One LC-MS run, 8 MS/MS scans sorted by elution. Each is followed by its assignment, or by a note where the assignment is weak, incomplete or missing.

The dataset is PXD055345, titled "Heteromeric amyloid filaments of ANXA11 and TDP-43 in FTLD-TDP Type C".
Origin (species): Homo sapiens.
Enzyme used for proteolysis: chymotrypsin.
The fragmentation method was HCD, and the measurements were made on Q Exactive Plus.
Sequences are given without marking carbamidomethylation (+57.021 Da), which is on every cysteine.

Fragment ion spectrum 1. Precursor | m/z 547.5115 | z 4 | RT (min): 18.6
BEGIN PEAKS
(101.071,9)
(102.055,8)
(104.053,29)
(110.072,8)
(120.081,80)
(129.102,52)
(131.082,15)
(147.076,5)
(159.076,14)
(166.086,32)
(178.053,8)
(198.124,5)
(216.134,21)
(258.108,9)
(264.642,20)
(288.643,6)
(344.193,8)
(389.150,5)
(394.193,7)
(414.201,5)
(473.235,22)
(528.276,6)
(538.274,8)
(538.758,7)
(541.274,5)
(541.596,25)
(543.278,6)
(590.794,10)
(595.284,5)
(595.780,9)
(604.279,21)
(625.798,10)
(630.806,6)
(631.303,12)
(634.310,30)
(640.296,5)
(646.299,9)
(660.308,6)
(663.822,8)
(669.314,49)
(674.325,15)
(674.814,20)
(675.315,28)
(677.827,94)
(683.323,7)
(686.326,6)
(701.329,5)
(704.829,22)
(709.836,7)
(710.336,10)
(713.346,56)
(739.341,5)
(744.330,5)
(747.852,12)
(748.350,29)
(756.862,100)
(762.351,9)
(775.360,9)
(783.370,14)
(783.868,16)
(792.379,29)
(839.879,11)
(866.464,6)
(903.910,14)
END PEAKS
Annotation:
y1 166.086
y11²⁺ 590.794
y12²⁺ 634.310
y13²⁺ 677.827
y14²⁺ 713.346
y15²⁺ 756.862
y16²⁺ 792.379
b2 216.134
b3 344.193
b4 473.235
b5 604.279
b6 675.315
b7 762.351
y10-H2O²⁺ 538.274
y12-NH3²⁺ 625.798
y13-NH3²⁺ 669.314
y14-NH3²⁺ 704.829
y15-H2O²⁺ 747.852
y15-NH3²⁺ 748.350
y16-H2O²⁺ 783.370
y16-NH3²⁺ 783.868
b2-H2O 198.124
b7-H2O 744.330
int. AS-CO 131.082
int. AS 159.076
int. QE 258.108
int. QEM 389.150
immonium Q 101.071
immonium E 102.055
immonium M 104.053
immonium F 120.081
Best hit: SKQEMASASSSQR(me2)GRSGSGNF
Conf.: 0.40
Other possibilities: SKQEMASASSSQRGR(me2)SGSGNF, probability 0.40

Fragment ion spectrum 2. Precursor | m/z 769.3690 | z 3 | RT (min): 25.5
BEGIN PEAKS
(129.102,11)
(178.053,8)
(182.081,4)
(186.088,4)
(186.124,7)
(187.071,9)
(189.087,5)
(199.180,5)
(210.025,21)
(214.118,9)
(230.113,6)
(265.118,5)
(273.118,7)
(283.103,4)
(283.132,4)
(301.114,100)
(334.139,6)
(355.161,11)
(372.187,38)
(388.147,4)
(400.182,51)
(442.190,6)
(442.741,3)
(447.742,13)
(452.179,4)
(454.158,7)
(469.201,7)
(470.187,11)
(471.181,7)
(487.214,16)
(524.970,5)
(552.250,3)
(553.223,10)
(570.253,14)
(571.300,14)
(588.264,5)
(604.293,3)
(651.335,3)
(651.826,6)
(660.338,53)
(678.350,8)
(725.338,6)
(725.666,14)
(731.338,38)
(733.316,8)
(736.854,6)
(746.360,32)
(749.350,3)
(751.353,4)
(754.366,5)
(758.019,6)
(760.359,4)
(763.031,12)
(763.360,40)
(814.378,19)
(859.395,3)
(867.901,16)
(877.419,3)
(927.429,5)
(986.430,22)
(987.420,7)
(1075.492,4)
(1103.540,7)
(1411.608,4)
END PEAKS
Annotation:
y7²⁺ 447.742
y11²⁺ 660.338
y13²⁺ 746.360
y15²⁺ 867.901
b5 571.300
b7 814.378
b9 986.430
b13 1411.608
y9-NH3 1103.540
y11-H2O²⁺ 651.335
y11-NH3²⁺ 651.826
y15-NH3²⁺ 859.395
parent-H2O³⁺ 763.031
parent-NH3³⁺ 763.360
int. QDG 301.114
int. KDQ 372.187
int. KDQD 487.214
Best hit: RNGKDQDGDQAPEYRGRTEL at M+1
Conf.: 0.60
Other possibilities: none close

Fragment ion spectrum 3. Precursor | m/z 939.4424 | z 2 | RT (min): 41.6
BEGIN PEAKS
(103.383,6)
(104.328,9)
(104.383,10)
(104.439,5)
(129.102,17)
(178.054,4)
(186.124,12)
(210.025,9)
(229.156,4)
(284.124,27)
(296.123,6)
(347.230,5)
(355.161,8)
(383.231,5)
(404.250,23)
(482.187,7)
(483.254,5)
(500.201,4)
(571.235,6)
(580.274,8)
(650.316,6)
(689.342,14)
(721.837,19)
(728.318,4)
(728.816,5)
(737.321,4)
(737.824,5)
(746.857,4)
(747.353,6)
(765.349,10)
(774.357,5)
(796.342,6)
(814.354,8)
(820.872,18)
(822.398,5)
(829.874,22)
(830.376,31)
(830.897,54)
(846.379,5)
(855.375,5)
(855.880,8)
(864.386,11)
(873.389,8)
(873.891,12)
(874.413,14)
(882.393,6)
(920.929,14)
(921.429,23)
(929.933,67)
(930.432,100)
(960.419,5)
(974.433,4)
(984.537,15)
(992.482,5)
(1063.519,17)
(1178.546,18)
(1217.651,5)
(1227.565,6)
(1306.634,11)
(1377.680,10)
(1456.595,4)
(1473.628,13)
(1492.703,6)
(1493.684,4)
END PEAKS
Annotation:
y3 347.230
y4 404.250
y6 650.316
y7 765.349
y9 992.482
y10 1063.519
y11 1178.546
y12 1306.634
y13 1377.680
y13²⁺ 689.342
y14 1492.703
y14²⁺ 746.857
y16²⁺ 830.897
y17²⁺ 874.413
b5 500.201
b6 571.235
b8 814.354
b12 1227.565
b14 1473.628
b14²⁺ 737.321
b16²⁺ 829.874
b17²⁺ 873.389
y16-NH3²⁺ 822.398
b3-H2O 296.123
b5-H2O 482.187
b8-H2O 796.342
b14-NH3 1456.595
b14-H2O²⁺ 728.318
b16-H2O²⁺ 820.872
b17-H2O²⁺ 864.386
parent-H2O²⁺ 929.933
parent-NH3²⁺ 930.432
int. GK 186.124
int. PAD 284.124
int. PADA 355.161
int. PADAK 483.254
b14-H2O²⁺+i 728.816
b14²⁺+i 737.824
y14²⁺+i 747.353
b16²⁺+i 830.376
b17²⁺+i 873.891
Best hit: ESPADAKDAARDMN(deam)GKSL at M+1
Conf.: 0.80
Other possibilities: none close

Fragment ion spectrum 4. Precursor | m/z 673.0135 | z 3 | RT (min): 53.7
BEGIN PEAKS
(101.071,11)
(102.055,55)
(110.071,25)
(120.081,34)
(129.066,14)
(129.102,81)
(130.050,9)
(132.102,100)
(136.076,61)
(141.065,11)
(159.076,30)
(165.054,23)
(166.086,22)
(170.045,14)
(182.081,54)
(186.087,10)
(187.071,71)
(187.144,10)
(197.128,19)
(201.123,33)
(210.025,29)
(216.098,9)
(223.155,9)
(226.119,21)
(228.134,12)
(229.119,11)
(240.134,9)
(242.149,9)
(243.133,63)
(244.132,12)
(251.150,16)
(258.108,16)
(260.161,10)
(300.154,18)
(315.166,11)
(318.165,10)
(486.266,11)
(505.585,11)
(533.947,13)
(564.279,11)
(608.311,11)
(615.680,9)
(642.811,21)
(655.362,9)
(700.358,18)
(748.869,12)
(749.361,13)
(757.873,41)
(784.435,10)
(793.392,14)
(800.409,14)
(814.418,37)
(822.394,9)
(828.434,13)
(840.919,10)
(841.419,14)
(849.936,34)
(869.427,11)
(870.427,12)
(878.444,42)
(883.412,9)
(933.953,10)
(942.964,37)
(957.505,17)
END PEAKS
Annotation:
y1 132.102
y3 318.165
b2 244.132
b4 486.266
b8 957.505
b12²⁺ 700.358
b13²⁺ 757.873
b14²⁺ 814.418
b15²⁺ 849.936
b16²⁺ 878.444
b17²⁺ 942.964
y2-H2O 243.133
y3-H2O 300.154
y12-NH3²⁺ 642.811
b2-H2O 226.119
b13-H2O²⁺ 748.869
b13-NH3²⁺ 749.361
b15-H2O²⁺ 840.919
b15-NH3²⁺ 841.419
b17-H2O²⁺ 933.953
int. LAG 242.149
int. AGE 258.108
immonium Q 101.071
immonium E 102.055
Best hit: DKNKQTLEKENADLAGEL at M+1
Conf.: 0.99
Other possibilities: none close
Elemental formula: C84H142N24O33 | Bonds covered: 9 of 17 | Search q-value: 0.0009 | From protein: Myosin-11 (MYH11, P35749)

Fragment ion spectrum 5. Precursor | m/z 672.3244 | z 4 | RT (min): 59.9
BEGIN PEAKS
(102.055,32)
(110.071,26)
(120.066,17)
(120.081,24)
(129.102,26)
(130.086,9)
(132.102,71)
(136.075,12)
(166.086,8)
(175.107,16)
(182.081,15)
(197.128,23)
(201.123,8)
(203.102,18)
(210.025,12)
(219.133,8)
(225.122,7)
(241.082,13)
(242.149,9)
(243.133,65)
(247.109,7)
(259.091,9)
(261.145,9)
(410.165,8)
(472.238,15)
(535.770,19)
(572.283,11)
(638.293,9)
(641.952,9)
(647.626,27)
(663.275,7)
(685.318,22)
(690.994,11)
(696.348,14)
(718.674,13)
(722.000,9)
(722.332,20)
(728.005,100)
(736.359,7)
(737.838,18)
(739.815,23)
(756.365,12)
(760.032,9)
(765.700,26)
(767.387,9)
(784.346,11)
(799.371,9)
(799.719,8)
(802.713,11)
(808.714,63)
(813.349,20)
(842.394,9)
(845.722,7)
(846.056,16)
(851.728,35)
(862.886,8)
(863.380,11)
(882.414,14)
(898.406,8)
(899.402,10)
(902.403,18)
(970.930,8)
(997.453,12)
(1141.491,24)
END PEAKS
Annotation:
y1 132.102
y2 261.145
b2 259.091
b8²⁺ 535.770
b12²⁺ 737.838
b15²⁺ 902.403
b16²⁺ 970.930
b16³⁺ 647.626
b17³⁺ 685.318
b18³⁺ 728.005
b19³⁺ 765.700
b20³⁺ 808.714
b21³⁺ 851.728
y2-H2O 243.133
b2-H2O 241.082
a1 102.055
int. LQ 242.149
immonium H 110.071
Best hit: EEVRRREDSMADNSQHLQIEEL at M+2
Conf.: 0.90
Other possibilities: none close
Elemental formula: C108H178N36O42S | Bonds covered: 10 of 21 | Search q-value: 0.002 | From protein: ERC protein 2 (ERC2, O15083)

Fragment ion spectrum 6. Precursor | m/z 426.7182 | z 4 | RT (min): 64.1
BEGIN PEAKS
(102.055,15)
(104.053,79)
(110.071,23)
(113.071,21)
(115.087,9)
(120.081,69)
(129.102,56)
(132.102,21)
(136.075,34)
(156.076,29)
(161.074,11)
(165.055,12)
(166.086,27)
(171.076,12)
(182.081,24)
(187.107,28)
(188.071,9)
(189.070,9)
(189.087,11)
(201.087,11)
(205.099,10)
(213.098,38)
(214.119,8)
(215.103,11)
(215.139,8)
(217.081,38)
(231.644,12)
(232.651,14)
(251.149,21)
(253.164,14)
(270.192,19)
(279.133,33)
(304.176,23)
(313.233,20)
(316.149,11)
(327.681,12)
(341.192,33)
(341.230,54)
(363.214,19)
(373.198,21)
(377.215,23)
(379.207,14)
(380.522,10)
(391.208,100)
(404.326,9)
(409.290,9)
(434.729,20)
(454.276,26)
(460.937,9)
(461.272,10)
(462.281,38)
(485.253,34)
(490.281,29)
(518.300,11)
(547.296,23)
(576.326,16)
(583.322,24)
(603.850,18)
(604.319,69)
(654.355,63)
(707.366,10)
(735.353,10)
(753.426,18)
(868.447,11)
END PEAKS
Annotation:
y1 156.076
y2 213.098
y3 341.192
y4 454.276
y5 583.322
y6 654.355
y6²⁺ 327.681
y7 753.426
y7²⁺ 377.215
y8 868.447
y8²⁺ 434.729
y9²⁺ 485.253
b2 304.176
b3 391.208
b4 490.281
b5 547.296
b6 604.319
b7 735.353
b3-H2O 373.198
a3 363.214
a4 462.281
a6 576.326
a7 707.366
int. GM-CO 161.074
int. SV 187.107
int. GM 189.070
int. TD-CO 189.087
int. AE 201.087
int. VGG 214.119
int. DV 215.103
int. TD 217.081
int. TDV 316.149
immonium E 102.055
immonium M 104.053
immonium H 110.071
immonium F 120.081
Best hit: RFSVGGMTDVAEIKGH
Conf.: 0.99
Other possibilities: none close
Elemental formula: C73H118N22O23S | Bonds covered: 14 of 15 | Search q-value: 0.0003 | From protein: Lon protease homolog, mitochondrial (LONP1, P36776)

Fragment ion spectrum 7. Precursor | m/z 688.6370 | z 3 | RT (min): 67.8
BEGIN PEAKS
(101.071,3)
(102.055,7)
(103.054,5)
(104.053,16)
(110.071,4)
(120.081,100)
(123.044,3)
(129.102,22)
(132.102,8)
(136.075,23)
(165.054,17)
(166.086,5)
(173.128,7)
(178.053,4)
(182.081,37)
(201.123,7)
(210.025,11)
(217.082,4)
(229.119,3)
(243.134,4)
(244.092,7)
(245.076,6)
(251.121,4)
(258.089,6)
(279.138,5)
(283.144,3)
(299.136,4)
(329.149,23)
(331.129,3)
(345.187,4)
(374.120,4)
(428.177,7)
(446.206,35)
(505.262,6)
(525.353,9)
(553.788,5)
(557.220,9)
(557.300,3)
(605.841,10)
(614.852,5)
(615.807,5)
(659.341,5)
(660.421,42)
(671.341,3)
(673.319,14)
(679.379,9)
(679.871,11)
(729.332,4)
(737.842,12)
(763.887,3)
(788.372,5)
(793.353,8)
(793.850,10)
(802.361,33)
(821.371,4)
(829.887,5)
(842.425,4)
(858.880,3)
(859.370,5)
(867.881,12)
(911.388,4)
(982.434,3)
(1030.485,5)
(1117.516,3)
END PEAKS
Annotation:
y1 182.081
y2 329.149
b3 345.187
b6 659.341
b9 1030.485
b10 1117.516
b11²⁺ 615.807
b12²⁺ 673.319
b13²⁺ 737.842
b14²⁺ 802.361
b15²⁺ 867.881
b13-NH3²⁺ 729.332
b14-H2O²⁺ 793.353
b14-NH3²⁺ 793.850
b15-H2O²⁺ 858.880
b15-NH3²⁺ 859.370
int. SL-CO 173.128
int. SL 201.123
int. ES 217.082
int. LD 229.119
int. DQ 244.092
int. DE 245.076
int. DEE 374.120
immonium Q 101.071
immonium E 102.055
immonium M 104.053
immonium F 120.081
immonium Y 136.075
Best hit: STRAKDQNESLDEEMFY at M+1
Conf.: 0.99
Other possibilities: none close
Elemental formula: C86H131N23O34S | Bonds covered: 10 of 16 | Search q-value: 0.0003 | From protein: Fermitin family homolog 2 (FERMT2, Q96AC1)

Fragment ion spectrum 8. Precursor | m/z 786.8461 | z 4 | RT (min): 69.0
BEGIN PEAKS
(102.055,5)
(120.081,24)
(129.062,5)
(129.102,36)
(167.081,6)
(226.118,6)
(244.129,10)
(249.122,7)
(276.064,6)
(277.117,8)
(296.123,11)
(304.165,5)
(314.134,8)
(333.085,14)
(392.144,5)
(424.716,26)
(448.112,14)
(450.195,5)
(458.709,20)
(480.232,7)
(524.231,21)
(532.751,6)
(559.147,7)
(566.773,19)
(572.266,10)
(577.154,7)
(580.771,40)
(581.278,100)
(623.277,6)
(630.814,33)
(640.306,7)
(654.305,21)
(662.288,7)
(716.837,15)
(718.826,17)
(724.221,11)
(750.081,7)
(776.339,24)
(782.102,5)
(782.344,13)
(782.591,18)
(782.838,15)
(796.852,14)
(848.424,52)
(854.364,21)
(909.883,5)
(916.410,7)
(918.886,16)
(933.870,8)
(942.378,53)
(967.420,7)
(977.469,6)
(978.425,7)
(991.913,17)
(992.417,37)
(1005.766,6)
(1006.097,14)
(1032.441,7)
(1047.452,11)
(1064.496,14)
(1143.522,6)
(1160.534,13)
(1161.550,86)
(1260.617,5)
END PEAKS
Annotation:
y5 623.277
y7 848.424
y7²⁺ 424.716
y8 977.469
y9 1064.496
y9²⁺ 532.751
y10 1161.550
y10²⁺ 581.278
y11 1260.617
y11²⁺ 630.814
y13²⁺ 716.837
y14²⁺ 796.852
y15²⁺ 854.364
y16²⁺ 918.886
y17²⁺ 992.417
y25³⁺ 967.420
y26³⁺ 1005.766
b2 244.129
b8 916.410
b8²⁺ 458.709
b9 1047.452
b9²⁺ 524.231
b10 1160.534
b10²⁺ 580.771
b11²⁺ 654.305
b12²⁺ 718.826
b13²⁺ 776.339
b16²⁺ 942.378
b17²⁺ 991.913
y8-H2O²⁺ 480.232
y16-H2O²⁺ 909.883
b2-H2O 226.118
b3-NH3 314.134
b8-NH3²⁺ 450.195
b16-NH3²⁺ 933.870
parent-NH3⁴⁺ 782.344
int. FE-CO 249.122
int. DC 276.064
int. FE 277.117
int. DCG 333.085
int. FED 392.144
int. DCGD 448.112
immonium E 102.055
immonium F 120.081
parent-NH3⁴⁺+i 782.591
parent-NH3⁴⁺+2i 782.838
y26³⁺+i 1006.097
Best hit: KDSAQRDDMIFEDCGDVPSEPKERGDF at M+1
Conf.: 0.99
Other possibilities: none close
Elemental formula: C130H199N37O50S2 | Bonds covered: 15 of 26 | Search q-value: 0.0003 | From protein: Sodium/potassium-transporting ATPase subunit beta-1 (ATP1B1, P05026)